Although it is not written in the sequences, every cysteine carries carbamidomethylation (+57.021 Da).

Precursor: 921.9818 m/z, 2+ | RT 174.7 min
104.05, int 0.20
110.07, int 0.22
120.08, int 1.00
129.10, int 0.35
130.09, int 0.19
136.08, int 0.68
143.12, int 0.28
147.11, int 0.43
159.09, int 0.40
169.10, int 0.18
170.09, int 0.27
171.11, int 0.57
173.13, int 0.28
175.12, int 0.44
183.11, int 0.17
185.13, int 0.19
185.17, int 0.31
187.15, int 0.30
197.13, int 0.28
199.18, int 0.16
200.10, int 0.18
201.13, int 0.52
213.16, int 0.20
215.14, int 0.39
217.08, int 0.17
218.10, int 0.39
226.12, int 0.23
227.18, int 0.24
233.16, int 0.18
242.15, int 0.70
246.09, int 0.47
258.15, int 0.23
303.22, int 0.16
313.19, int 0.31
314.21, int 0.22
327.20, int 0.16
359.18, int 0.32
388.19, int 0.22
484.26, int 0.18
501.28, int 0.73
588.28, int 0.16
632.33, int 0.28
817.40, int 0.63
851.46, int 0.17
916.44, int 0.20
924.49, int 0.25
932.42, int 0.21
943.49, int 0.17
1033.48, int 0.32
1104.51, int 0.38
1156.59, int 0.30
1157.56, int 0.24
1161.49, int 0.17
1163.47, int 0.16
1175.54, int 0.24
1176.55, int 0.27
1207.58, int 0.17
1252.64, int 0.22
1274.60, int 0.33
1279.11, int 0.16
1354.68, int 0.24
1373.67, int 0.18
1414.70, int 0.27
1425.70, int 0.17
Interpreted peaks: 175.12 y1, 501.28 y4, 632.33 y5, 817.40 y7, 932.42 y8, 1033.48 y9, 1104.51 y10, 1175.54 y11, 588.28 y11^2, 1274.60 y12, 1373.67 y13, 484.26 y4-17, 242.15 int. GAI, 104.05 immonium M, 1176.55 y11 13C
Candidate sequences:
#1 DGAIIVVAATDGQMPQTR, probability 99%
Elemental formula: C77H131N23O27S
Precursor error: +10.0 ppm
Protein: Elongation factor Tu (TUF1, Q5ABC3)
Order not fixed by the main ion series: D1-I5, G12-Q13, P15-T17

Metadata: Sample source (organism): Candida albicans. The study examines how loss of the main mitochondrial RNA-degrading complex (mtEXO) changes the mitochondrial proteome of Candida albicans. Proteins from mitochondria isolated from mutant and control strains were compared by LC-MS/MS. Recorded for this sample: material: isolated mitochondria; extract: FASP trypsin digest. Enzyme: trypsin. Note that the data were acquired on LTQ Orbitrap Elite with HCD fragmentation.